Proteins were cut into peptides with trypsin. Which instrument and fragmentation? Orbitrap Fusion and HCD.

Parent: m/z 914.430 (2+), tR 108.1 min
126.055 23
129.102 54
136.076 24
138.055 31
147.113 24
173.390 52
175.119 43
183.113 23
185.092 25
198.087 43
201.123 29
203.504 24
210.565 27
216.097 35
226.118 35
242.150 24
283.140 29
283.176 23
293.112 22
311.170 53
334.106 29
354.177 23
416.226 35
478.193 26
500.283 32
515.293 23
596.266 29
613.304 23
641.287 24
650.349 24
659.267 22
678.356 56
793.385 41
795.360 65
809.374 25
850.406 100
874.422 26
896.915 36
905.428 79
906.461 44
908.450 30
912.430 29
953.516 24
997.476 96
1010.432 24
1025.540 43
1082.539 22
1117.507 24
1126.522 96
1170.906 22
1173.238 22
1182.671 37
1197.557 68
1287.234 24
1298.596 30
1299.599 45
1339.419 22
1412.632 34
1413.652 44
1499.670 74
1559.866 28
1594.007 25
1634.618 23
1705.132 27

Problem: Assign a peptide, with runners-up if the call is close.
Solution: QSISNTAEFGDYVSGPR
Probability: 0.99

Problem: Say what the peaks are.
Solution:
m/z 175.119: y1
m/z 416.226: y4
m/z 515.293: y5
m/z 678.356: y6
m/z 793.385: y7
m/z 850.406: y8
m/z 997.476: y9
m/z 1126.522: y10
m/z 1197.557: y11
m/z 1298.596: y12
m/z 216.097: b2
m/z 1412.632: b13
m/z 1499.670: b14
m/z 641.287: y12-NH3++
m/z 198.087: b2-H2O
m/z 311.170: b3-H2O
m/z 613.304: b6-H2O
m/z 905.428: precursor-H2O++
m/z 183.113: int SI-H2O
m/z 201.123: int SI
m/z 136.076: imm(Y)
m/z 1299.599: y12 M+1

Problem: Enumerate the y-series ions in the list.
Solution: y1, y4, y5, y6, y7, y8, y9, y10, y11 and y12.